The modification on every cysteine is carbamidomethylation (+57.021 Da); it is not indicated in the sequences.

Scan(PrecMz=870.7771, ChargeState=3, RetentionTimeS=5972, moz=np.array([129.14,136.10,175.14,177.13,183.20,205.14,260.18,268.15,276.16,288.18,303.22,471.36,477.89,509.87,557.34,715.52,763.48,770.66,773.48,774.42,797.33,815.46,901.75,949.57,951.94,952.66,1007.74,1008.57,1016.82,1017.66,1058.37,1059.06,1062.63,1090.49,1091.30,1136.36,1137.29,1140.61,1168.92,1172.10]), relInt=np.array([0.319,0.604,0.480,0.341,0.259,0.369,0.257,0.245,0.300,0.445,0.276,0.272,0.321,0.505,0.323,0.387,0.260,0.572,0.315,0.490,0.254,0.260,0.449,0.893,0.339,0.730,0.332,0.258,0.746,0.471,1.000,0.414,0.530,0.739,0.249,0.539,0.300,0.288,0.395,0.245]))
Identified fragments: 175.14 y1 | 901.75 y17^2 | 951.94 y18^2 | 1016.82 y19^2 | 1090.49 y20^2 | 205.14 b2 | 276.16 b3 | 177.13 a2 | 770.66 y15^2 or b14^2
Plausible peptides:
#1 GFAGVM[Oxidation]ETFDNTRPIVAAMAVGIAR (prob. 0.90)
Mods: oxidation on M6; Elemental formula: C114H184N32O34S2; Mass error: +0.0 ppm; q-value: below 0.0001; Source protein: Acyl-CoA dehydrogenase (fadE23, I7G5N6); Position in protein: 248-272; Taxon: Mycolicibacterium smegmatis

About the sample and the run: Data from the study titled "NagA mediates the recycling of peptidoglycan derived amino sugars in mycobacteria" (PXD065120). Sampled organism(s): Mycolicibacterium smegmatis. Conditions of this sample: material: whole cells; medium: Middlebrook 7H9; time: mid-exponential phase (OD600 0.8); genotype: wild type. Protease for the digest: trypsin. These spectra were measured on Orbitrap Fusion. Fragment tolerance: 0.5 m/z.